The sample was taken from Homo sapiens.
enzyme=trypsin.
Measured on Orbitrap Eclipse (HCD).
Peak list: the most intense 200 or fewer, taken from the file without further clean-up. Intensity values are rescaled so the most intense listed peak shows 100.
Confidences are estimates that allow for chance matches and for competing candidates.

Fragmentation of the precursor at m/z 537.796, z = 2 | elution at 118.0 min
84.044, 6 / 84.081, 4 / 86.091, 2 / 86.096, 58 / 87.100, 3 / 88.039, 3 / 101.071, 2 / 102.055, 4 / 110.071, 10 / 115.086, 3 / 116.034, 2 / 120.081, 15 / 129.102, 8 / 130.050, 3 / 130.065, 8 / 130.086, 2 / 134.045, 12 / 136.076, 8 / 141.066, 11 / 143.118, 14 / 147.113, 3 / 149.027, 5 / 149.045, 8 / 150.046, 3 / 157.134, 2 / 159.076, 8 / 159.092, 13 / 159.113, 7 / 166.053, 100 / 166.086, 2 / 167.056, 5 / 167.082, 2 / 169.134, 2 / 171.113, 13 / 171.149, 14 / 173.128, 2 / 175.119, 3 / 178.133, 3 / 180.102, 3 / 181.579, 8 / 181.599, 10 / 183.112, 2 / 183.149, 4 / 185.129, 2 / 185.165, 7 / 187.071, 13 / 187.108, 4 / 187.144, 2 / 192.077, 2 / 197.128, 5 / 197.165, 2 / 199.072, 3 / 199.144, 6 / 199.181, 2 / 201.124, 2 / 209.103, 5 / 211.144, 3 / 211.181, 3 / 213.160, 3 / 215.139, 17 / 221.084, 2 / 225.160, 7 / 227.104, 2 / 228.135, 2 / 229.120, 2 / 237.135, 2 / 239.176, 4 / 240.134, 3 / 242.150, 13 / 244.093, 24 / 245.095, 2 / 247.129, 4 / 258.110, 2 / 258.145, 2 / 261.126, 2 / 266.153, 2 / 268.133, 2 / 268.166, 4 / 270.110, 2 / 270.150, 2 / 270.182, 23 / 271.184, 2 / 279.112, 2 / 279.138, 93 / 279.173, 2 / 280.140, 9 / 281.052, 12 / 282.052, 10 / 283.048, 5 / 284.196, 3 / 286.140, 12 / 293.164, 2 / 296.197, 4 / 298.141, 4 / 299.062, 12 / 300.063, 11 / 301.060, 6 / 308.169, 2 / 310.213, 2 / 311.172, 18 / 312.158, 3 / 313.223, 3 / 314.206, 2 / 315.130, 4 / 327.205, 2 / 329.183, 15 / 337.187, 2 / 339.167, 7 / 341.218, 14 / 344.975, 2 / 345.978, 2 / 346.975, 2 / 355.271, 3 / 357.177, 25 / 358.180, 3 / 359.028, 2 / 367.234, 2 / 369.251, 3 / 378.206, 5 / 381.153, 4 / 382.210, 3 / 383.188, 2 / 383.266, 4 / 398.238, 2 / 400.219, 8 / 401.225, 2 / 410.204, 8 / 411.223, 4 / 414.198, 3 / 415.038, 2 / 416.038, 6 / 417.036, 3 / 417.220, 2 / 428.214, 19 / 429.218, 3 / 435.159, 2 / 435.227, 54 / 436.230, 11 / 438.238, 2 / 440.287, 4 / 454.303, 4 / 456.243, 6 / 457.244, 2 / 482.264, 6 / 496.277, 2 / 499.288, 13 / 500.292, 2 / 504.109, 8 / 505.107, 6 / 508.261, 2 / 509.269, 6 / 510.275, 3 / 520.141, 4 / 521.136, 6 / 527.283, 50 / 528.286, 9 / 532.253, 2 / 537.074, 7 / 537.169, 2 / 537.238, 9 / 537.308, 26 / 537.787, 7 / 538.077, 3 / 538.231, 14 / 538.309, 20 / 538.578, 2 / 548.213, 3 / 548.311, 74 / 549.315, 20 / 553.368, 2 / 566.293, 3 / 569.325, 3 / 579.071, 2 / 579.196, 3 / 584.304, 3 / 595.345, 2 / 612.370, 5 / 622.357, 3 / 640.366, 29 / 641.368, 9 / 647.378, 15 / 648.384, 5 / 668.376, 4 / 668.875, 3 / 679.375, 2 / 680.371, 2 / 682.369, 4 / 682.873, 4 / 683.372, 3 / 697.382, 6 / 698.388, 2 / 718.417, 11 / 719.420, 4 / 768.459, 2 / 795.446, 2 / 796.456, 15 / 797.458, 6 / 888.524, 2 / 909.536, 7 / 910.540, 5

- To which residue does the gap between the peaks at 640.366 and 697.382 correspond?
  The peaks are 57.016 apart, matching glycine (G) with residue mass 57.021.

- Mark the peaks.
  166.053 -> y1 +M[Oxidation] | 279.138 -> y2 +L | 378.206 -> y3 +V | 435.227 -> y4 +G | 548.311 -> y5 +I | 647.378 -> y6 +V | 718.417 -> y7 +A | 888.524 -> y9 +GL | 187.071 -> b2 +AD | 244.093 -> b3 +G | 357.177 -> b4 +L | 428.214 -> b5 +A | 527.283 -> b6 +V | 640.366 -> b7 +I | 697.382 -> b8 +G | 796.456 -> b9 +V | 909.536 -> b10 +L | 102.055 -> y1-CH4SO | 215.139 -> y2-CH4SO | 261.126 -> y2-H2O | 314.206 -> y3-CH4SO | 417.220 -> y4-H2O | 339.167 -> b4-H2O | 410.204 -> b5-H2O | 509.269 -> b6-H2O | 622.357 -> b7-H2O | 679.375 -> b8-H2O | 159.076 -> a2 | 329.183 -> a4 | 400.219 -> a5 | 499.288 -> a6 | 612.370 -> a7 | 768.459 -> a9 | 143.118 -> int GL-CO | 157.134 -> int LA-CO | 171.113 -> int GL | 185.129 -> int LA | 185.165 -> int VI-CO | 213.160 -> int VI | 242.150 -> int GLA | 270.182 -> int VIG | 284.196 -> int LAV | 286.140 -> int DGL | 341.218 -> int GLAV | 369.251 -> int VIGV | 383.266 -> int IGVL | 86.096 -> Imm-L/I | 88.039 -> Imm-D | 87.100 -> Imm-L/I iso1 | 167.056 -> y1 iso1 | 245.095 -> b3 iso1 | 271.184 -> int VIG iso1 | 280.140 -> y2 iso1 | 358.180 -> b4 iso1 | 401.225 -> a5 iso1 | 429.218 -> b5 iso1 | 436.230 -> y4 iso1 | 500.292 -> a6 iso1 | 510.275 -> b6-H2O iso1 | 528.286 -> b6 iso1 | 549.315 -> y5 iso1 | 641.368 -> b7 iso1 | 648.384 -> y6 iso1 | 698.388 -> b8 iso1 | 719.420 -> y7 iso1 | 797.458 -> b9 iso1 | 910.540 -> b10 iso1

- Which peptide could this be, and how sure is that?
  1. ADGLAVIGVLM[Oxidation] 99%

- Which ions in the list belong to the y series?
  y1, y2, y3, y4, y5, y6, y7 and y9.

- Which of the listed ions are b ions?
  b2, b3, b4, b5, b6, b7, b8, b9 and b10.

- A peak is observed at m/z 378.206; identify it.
  The m/z 378.206 peak is y3, meaning the last 3 residues (VLM), charge 1+.